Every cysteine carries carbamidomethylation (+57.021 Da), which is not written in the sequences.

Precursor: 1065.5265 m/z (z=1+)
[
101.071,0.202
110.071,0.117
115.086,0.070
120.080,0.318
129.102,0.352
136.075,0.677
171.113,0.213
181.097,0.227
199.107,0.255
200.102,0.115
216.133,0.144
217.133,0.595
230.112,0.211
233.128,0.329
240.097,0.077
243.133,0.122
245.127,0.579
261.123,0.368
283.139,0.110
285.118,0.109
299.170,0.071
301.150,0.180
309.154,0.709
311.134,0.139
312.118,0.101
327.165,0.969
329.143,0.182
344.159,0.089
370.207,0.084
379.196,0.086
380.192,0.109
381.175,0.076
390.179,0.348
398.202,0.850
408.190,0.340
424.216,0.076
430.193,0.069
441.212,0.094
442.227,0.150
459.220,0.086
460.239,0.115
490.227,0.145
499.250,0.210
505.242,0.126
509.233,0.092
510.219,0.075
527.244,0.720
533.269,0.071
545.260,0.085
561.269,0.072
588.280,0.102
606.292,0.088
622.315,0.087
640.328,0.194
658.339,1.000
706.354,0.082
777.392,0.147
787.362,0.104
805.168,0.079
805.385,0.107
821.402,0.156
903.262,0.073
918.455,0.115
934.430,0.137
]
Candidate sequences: {"FPYPTQAEL": "very strong"}
Modified residues: none
Precursor mass error: +1.3 ppm
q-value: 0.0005
Measured neutral mass: 1064.519 Da
Order not fixed by the main ion series: Q6-A7
Explained peaks:
| m/z | ion |
|---|---|
| 101.071 | Q immonium |
| 120.080 | F immonium |
| 136.075 | Y immonium |
| 217.133 | a2 |
| 243.133 | y2-H2O |
| 245.127 | b2 |
| 283.139 | internal TQA-H2O |
| 301.150 | internal TQA |
| 309.154 | internal PTQ-H2O |
| 311.134 | internal QAE-H2O |
| 327.165 | internal PTQ |
| 329.143 | internal QAE |
| 380.192 | a3 |
| 398.202 | internal PTQA |
| 408.190 | b3 |
| 430.193 | internal TQAE |
| 442.227 | y4-H2O |
| 459.220 | internal PYPT |
| 460.239 | y4 |
| 490.227 | internal YPTQ |
| 505.242 | b4 |
| 527.244 | internal PTQAE |
| 588.280 | b5-H2O |
| 606.292 | b5 |
| 640.328 | y6-H2O |
| 658.339 | y6 |
| 777.392 | a7 |
| 805.385 | b7 |
| 821.402 | y7 |
| 918.455 | y8 |
| 934.430 | b8 |

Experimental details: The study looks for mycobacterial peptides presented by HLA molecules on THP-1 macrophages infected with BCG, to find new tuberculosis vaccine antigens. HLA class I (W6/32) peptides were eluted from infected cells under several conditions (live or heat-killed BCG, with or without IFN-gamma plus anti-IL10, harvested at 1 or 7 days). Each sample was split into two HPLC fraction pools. Sample details: organism: Homo sapiens infected with Mycobacterium bovis BCG; strain: THP-1; material: macrophage-like cells (PMA-differentiated); treatment: infection with BCG-GFP; extract: HLA class I-bound peptides (W6/32 immunoprecipitation); fraction: pooled even HPLC fractions. The experiment did not involve protease digestion of the sample. Instrument for these spectra: Orbitrap Fusion Lumos.